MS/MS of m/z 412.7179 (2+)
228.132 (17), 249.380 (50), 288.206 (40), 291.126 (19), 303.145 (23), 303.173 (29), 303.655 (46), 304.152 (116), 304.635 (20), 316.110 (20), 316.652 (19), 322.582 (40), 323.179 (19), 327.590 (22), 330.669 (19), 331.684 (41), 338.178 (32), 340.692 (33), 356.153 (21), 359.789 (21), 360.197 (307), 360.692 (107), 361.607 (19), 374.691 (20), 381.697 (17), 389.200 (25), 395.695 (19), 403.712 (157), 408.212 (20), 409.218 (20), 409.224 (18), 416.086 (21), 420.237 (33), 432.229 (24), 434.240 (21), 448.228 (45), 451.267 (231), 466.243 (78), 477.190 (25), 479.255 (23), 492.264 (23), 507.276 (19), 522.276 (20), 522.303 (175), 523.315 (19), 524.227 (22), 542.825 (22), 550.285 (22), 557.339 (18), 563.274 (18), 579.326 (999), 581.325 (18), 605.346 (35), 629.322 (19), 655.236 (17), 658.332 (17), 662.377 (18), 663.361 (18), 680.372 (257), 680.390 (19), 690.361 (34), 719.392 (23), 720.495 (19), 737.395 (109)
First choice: SGTGAYRL
Match probability: 99%
Competing matches: none
Mods: none | Chemical formula: C35H57N11O12 | Theoretical neutral mass: 823.4188 Da | Share of listed intensity explained: 67% | Cleavages seen: 6 of 7 | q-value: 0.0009 | From protein: Integrator complex subunit 5 (Ints5, Q8CHT3) | Location: 398-405 | Protein's organism: Mus musculus | Neutral mass: 823.421 Da
Ions assigned:
288.206: y2
331.684: y6-H2O(2+)
340.692: y6(2+)
356.153: b5-H2O
360.197: y7-H2O(2+)
360.692: y7-NH3(2+)
403.712: precursor-H2O(2+)
434.240: y3-NH3
448.228: int GAYR
451.267: y3
522.303: y4
579.326: y5
680.372: y6
719.392: y7-H2O
737.395: y7

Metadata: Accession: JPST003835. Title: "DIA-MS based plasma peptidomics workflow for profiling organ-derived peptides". Sample organism: Mus musculus. These are peptides measured without any protease digest. Instrument for these spectra: timsTOF HT.